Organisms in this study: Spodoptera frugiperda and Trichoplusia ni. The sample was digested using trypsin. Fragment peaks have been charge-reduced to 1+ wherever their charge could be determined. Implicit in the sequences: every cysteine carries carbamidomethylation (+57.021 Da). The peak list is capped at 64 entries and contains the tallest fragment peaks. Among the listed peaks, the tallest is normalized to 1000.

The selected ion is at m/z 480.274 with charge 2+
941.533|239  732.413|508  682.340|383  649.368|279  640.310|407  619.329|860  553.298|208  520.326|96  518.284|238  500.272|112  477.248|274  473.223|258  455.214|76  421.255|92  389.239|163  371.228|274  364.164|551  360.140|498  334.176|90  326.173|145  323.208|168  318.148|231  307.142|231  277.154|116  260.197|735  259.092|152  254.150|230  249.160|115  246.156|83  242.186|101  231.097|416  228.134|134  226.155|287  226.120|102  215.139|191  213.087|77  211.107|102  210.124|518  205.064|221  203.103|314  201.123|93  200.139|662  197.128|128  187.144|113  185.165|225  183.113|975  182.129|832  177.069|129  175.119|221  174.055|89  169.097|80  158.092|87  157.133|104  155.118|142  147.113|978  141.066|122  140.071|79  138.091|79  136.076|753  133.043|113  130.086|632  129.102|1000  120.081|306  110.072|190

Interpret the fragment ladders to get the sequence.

The precursor at m/z 480.274 with charge 2+ has a neutral mass of 958.533 Da.

y ladder (C-terminus first), start = water + proton (19.018):
y1 147.113: +128.095 = K
y2 260.197: +113.084 = L/I
y3 389.239: +129.042 = E
y4 518.284: +129.045 = E
y5 619.329: +101.045 = T
y6 732.413: +113.084 = L/I
From the end of the y ladder to the whole peptide (MH+): 227.13 = a gap, perhaps A + R, or L/I + N, or Q + V

Result: <227.13>LTEELK, incomplete where a mass is shown. L is written for L/I.

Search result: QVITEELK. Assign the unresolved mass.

227.13 = QV (calculated 227.127)
Its calculated mass is 958.534 Da, and the precursor gives 958.533.

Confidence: very high
Annotation: y1-H2O (129.102) | y1-NH3 (130.086) | y1 (147.113) | a2 (200.139) | b2-H2O (210.124) | b2-NH3 (211.107) | b2 (228.134) | y2-H2O (242.186) | y2 (260.197) | b3-H2O (323.208) | int TEE (360.140) | y3-H2O (371.228) | y3 (389.239) | int ITEE (473.223) | y4-H2O (500.272) | y4 (518.284) | b5-H2O (553.298) | y5 (619.329) | b6-H2O (682.340) | y6 (732.413)